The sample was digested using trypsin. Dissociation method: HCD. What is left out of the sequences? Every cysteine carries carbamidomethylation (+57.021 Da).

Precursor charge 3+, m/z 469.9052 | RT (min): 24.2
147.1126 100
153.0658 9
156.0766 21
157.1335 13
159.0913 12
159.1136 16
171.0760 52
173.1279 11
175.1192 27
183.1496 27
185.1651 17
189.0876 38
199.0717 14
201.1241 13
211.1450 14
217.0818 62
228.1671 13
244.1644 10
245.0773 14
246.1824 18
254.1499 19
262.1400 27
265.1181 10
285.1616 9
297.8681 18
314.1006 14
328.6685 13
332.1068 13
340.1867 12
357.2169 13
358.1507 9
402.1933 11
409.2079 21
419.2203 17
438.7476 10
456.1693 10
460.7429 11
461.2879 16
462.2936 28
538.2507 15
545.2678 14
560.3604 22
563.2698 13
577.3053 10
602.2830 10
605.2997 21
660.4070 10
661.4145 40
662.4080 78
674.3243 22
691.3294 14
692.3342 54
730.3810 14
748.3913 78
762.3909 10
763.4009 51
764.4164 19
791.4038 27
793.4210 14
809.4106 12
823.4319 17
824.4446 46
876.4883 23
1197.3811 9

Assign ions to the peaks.
147.11 → y1
748.39 → y6
217.08 → b2
189.09 → a2
262.14 → y2
876.49 → y7
409.21 → y3
538.25 → y4
314.10 → DES-H2O internal
730.38 → y6-H2O
199.07 → b2-H2O
332.11 → DES internal
340.19 → PIE internal
438.75 → y7++
602.28 → PIEFD internal

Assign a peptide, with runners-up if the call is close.
- TDESVKPIEFDK, 99%

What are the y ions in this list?
y1, y2, y3, y4, y6 and y7.

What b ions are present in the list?
b2.

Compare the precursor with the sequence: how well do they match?
theoretical_mz=469.9049; error=+0.6 ppm.

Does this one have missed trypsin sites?
There are none.